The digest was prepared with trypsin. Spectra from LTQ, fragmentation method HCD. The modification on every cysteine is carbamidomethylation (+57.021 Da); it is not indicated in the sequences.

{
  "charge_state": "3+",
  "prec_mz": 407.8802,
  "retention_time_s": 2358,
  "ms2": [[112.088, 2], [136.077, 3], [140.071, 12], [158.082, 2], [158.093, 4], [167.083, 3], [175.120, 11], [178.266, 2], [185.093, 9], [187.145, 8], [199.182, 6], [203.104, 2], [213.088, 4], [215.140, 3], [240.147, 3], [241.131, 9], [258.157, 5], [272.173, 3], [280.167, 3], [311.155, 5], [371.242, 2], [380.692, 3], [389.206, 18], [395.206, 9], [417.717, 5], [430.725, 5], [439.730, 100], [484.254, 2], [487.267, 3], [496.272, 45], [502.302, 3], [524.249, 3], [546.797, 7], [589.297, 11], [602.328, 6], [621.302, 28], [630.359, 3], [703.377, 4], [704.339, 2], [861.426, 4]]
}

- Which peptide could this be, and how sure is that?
  1. ETITRPEGYR (confidence 0.99)

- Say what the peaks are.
  175.120	y1+ +R
395.206	y3+ +GY
524.249	y4+ +E
621.302	y5+ +P
311.155	y5++
389.206	y6++ +R
439.730	y7++ +T
496.272	y8++ +I
546.797	y9++ +T
158.093	y1-NH3+
380.692	y6-NH3++
861.426	y7-NH3+
430.725	y7-H2O++
487.267	y8-H2O++
213.088	b2-H2O+
203.104	a2+
187.145	int. TI-CO
215.140	int. TI
240.147	int. TR-H2O
258.157	int. TR
371.242	int. ITR
484.254	int. TRPE
112.088	imm. R-NH3
136.077	imm. Y

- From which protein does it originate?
  Outer membrane protein, OmpA family (RHE_CH02417, Q2K7J1), residues 501 to 510.

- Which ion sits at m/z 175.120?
  m/z 175.120 is labelled y1+, which refers to the last residue (R), charge 1+.

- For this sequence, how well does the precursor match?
  Against the calculated m/z of 407.8789, the error is +3.1 ppm.